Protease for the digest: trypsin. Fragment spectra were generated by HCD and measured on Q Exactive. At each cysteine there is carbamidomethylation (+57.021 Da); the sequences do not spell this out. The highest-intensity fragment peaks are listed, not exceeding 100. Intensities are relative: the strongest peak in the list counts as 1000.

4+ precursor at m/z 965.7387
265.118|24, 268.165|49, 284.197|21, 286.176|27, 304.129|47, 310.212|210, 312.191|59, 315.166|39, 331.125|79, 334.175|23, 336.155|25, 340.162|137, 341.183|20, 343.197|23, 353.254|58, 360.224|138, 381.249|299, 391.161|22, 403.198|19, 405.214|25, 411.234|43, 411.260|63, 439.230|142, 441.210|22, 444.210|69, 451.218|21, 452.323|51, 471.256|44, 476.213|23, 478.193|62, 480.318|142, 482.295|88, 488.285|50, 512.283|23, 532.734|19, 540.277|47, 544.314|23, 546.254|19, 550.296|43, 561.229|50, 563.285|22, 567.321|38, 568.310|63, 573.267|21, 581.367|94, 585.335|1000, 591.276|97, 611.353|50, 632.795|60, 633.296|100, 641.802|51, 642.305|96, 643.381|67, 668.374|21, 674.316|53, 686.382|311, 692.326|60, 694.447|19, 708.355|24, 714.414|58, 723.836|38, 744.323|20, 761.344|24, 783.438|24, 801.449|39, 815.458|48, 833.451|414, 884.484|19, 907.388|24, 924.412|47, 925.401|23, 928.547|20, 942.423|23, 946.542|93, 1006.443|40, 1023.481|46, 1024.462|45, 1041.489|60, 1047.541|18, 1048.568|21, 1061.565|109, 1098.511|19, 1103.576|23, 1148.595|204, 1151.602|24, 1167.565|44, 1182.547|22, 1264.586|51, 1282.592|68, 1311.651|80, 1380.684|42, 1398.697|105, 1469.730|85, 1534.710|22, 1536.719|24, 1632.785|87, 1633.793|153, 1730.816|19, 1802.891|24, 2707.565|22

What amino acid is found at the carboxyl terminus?
Lysine, i.e. K.

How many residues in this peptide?
Residues: 35.

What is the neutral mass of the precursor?
Evaluating 4 × (m/z − 1.00728) gives 3858.926 Da.

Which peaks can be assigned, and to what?
| m/z | ion |
|---|---|
| 360.224 | y3 |
| 488.285 | y4 |
| 585.335 | y5 |
| 686.382 | y6 |
| 833.451 | y7 |
| 946.542 | y8 |
| 1061.565 | y9 |
| 1148.595 | y10 |
| 1311.651 | y11 |
| 1398.697 | y12 |
| 1469.730 | y13 |
| 1632.785 | y14 |
| 1802.891 | y16 |
| 315.166 | b3 |
| 444.210 | b4 |
| 591.276 | b5 |
| 692.326 | b6 |
| 942.423 | b8 |
| 1041.489 | b9 |
| 1098.511 | b10 |
| 1534.710 | b14 |
| 343.197 | y3-17 |
| 471.256 | y4-17 |
| 568.310 | y5-17 |
| 668.374 | y6-18 |
| 1380.684 | y12-18 |
| 1047.541 | y19-18(2+) |
| 573.267 | b5-18 |
| 674.316 | b6-18 |
| 761.344 | b7-18 |
| 924.412 | b8-18 |
| 925.401 | b8-17 |
| 1023.481 | b9-18 |
| 1024.462 | b9-17 |
| 1182.547 | b11-17 |
| 1282.592 | b12-18 |
| 1730.816 | b16-18 |
| 563.285 | a5 |
| 265.118 | internal TY |
| 268.165 | internal AIT-18 |
| 284.197 | internal IVA |
| 286.176 | internal AIT |
| 310.212 | internal PIV |
| 312.191 | internal ITP |
| 331.125 | internal SNE |
| 334.175 | internal AVY |
| 336.155 | internal FTS |
| 340.162 | internal PQN |
| 381.249 | internal PIVA |
| 391.161 | internal NEF |
| 405.214 | internal AVYA |
| 411.260 | internal TPIV |
| 439.230 | internal PQNV |
| 441.210 | internal TPQN |
| 451.218 | internal TSYV |
| 478.193 | internal SNEF |
| 480.318 | internal PIVAV |
| 643.381 | internal PIVAVY |
| 1633.793 | y14 isotope |

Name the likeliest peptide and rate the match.
#1 ISNEFTSYVGTTYAITPIVAVYASYSDIFTPQNVK, probability 99%